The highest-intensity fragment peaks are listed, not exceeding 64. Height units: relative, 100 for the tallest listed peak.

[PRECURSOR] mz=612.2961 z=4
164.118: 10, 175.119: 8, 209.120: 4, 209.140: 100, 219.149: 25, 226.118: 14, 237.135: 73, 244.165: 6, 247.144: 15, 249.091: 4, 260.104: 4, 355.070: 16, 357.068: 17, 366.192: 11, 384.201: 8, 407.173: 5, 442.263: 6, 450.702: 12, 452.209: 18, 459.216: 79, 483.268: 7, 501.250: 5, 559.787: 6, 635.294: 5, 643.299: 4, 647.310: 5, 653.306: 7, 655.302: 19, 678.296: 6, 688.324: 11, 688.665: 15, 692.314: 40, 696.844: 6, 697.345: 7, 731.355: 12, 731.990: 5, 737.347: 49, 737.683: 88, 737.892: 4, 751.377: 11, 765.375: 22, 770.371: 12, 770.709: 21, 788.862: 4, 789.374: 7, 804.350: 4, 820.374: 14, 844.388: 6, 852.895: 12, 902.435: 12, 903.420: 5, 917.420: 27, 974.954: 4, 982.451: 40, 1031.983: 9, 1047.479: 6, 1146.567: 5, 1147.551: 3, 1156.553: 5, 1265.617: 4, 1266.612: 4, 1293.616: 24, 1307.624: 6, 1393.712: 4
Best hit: HVFVC[Carbamidomethyl]VQDRPPGHPQGSC[Propionamide]AQR (medium)
Precursor neutral mass: 2445.155 Da
Ion assignments:
* 175.119 = y1
* 209.140 = a2
* 219.149 = int(VF-CO)
* 226.118 = int(PQ)
* 237.135 = b2
* 247.144 = int(VF)
* 260.104 = int(VC[Carbamidomethyl])
* 366.192 = b3-H2O
* 384.201 = b3
* 407.173 = int(FVC[Carbamidomethyl])
* 450.702 = y8-NH3++
* 459.216 = y8++
* 483.268 = b4
* 635.294 = y5
* 643.299 = b5
* 653.306 = y12++
* 655.302 = y17+++
* 688.324 = y18+++
* 688.665 = y18+++ 13C
* 692.314 = y6
* 696.844 = b12++
* 697.345 = b12++ 13C
* 731.355 = y13++
* 737.347 = y19+++
* 737.683 = y19+++ 13C
* 765.375 = b13++
* 770.371 = y20+++
* 770.709 = y20+++ 13C
* 788.862 = y14++
* 820.374 = y7
* 844.388 = y15-NH3++
* 852.895 = y15++
* 902.435 = y16++
* 917.420 = y8
* 982.451 = y17++
* 1031.983 = y18++

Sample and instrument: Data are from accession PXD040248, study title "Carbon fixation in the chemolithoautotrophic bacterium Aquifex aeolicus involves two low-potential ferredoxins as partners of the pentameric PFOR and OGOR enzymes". Species: Aquifex aeolicus. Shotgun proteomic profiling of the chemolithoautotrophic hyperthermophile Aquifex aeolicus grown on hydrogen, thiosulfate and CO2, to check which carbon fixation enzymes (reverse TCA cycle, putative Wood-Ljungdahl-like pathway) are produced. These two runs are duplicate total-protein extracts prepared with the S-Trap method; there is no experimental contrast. Experimental condition: strain: VF5; material: cells; medium: SME mineral medium with H2/CO2 and thiosulfate; time: late exponential phase; extract: soluble fraction. Cleaved with trypsin. Measured on Q Exactive (HCD).